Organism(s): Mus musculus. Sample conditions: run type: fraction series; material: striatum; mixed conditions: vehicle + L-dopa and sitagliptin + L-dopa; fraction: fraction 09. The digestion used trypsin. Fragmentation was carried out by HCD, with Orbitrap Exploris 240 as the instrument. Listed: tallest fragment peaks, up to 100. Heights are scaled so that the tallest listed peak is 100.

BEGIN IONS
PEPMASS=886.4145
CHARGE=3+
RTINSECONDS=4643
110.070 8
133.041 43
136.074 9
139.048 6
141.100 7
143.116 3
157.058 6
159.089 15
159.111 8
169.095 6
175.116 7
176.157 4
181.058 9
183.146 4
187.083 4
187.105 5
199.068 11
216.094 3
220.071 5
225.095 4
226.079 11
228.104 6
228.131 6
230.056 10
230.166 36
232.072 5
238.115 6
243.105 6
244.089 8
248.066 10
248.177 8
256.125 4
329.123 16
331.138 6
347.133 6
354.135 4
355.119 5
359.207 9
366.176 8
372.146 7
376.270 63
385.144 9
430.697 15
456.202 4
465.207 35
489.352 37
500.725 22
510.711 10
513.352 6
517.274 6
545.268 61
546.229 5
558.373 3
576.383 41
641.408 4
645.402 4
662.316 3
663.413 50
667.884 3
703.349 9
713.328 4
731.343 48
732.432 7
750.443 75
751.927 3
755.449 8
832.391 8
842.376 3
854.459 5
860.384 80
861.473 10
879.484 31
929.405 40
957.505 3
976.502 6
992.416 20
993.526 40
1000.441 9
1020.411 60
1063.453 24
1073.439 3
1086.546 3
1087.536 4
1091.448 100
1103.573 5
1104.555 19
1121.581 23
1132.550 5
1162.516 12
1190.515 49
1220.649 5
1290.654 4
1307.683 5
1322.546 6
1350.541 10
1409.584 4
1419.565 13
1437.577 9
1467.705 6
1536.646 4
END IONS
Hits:
1. [+229.1629]-EGEWEC[+57.0215]AVC[+57.0215]SVQNESSSLK[+229.1629] (confidence 99%)
Precursor error: -11.2 ppm | Intensity explained: 79% | Cleavages seen: 17 of 18 | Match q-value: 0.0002 | Protein match: E3 SUMO-protein ligase RanBP2 (Ranbp2, Q9ERU9) | Location: 1618-1636 | Precursor neutral mass: 2656.222 Da | Residues the ladder does not order: G2-E3
Peak labels: {"immonium C(cam)": 133.041, "immonium W": 159.089, "internal-SV-28": 159.111, "internal-SV-18": 169.095, "internal-SV": 187.105, "internal-NE-28": 216.094, "internal-C[+57.0215]S-28": 220.071, "internal-NE-18": 226.079, "internal-VQ": 228.131, "internal-C[+57.0215]S-18": 230.056, "intact tag": 230.166, "internal-C[+57.0215]A": 232.072, "internal-QN": 243.105, "internal-NE": 244.089, "internal-C[+57.0215]S": 248.066, "internal-VC[+57.0215]S-18": 329.123, "internal-C[+57.0215]AV": 331.138, "internal-VC[+57.0215]S": 347.133, "internal-QNE-18": 354.135, "b1": 359.207, "internal-QNE": 372.146, "y1": 376.270, "y2": 489.352, "a3": 517.274, "b3": 545.268, "y3-18": 558.373, "y3": 576.383, "y4-18": 645.402, "y4": 663.413, "a4": 703.349, "b4-18": 713.328, "b4": 731.343, "y5-18": 732.432, "y5": 750.443, "a5": 832.391, "b5-18": 842.376, "b5": 860.384, "y6-18": 861.473, "y6": 879.484, "y7-17": 976.502, "a6": 992.416, "y7": 993.526, "b6": 1020.411, "a7": 1063.453, "b7-18": 1073.439, "b7": 1091.448, "y8-18": 1103.573, "y8-17": 1104.555, "y8": 1121.581, "a8": 1162.516, "b8": 1190.515, "y9": 1220.649, "y10-17": 1290.654, "y10": 1307.683, "a9": 1322.546, "b9": 1350.541, "a10": 1409.584, "b10-18": 1419.565, "b10": 1437.577, "y11": 1467.705, "b11": 1536.646}